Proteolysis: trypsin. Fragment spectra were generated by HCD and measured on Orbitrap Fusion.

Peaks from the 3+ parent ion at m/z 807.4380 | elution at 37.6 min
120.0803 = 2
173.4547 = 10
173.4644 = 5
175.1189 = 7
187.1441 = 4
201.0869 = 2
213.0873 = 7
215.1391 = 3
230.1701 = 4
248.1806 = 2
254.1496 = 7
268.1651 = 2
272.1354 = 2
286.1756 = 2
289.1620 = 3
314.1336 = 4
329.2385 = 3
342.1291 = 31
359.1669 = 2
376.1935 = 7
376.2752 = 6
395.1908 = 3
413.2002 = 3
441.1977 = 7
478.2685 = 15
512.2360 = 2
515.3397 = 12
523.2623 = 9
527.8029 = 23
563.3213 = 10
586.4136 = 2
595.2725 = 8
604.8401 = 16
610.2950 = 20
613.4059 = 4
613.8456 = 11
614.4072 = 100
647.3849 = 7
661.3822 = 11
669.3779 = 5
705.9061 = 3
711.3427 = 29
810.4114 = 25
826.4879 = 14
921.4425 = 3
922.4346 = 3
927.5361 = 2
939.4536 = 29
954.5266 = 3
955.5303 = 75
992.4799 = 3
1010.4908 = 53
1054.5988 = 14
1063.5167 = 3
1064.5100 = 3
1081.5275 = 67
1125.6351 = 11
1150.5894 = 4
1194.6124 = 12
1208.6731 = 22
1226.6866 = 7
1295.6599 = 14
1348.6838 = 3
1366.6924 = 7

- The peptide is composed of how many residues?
  Peptide length = 21 residues.

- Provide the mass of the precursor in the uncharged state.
  2419.292 Da, from (m/z − 1.00728) × 3.

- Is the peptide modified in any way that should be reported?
  Yes: a TMT 6/10/11-plex tag on the N-terminus.

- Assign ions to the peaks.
  y1 +R	175.12
y2 +N	289.16
y3 +S	376.19
y4 +F	523.26
y5 +S	610.30
y6 +T	711.34
y7 +V	810.41
y8 +E	939.45
y9 +A	1010.49
y10 +A	1081.53
y11 +I	1194.61
y12 +T	1295.66
y13 +A	1366.69
b1 +[TMT6plex]-V	329.24
b3 +SV	515.34
b4 +V	614.41
b6 +PD	826.49
b7 +E	955.53
b8 +V	1054.60
b9 +A	1125.64
b10 +T	1226.69
y2-17	272.14
y3-17	359.17
y8-18	921.44
y8-17	922.43
y9-18	992.48
y10-18	1063.52
y10-17	1064.51
y13-18	1348.68
b10-18	1208.67
a4	586.41
a7	927.54
int. TI-28	187.14
int. AE	201.09
int. PD	213.09
int. TI	215.14
int. SVV-18	268.17
int. SVV	286.18
int. PDE	342.13
int. VPDE	441.20
int. PDEVA	512.24
immonium F	120.08
cleaved tag	230.17

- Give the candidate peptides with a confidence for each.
  [TMT6plex]-VSVVPDEVATIAAEVTSFSNR
Match probability: 99%

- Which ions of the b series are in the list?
  b1, b3, b4, b6, b7, b8, b9 and b10.

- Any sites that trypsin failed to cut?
  None present.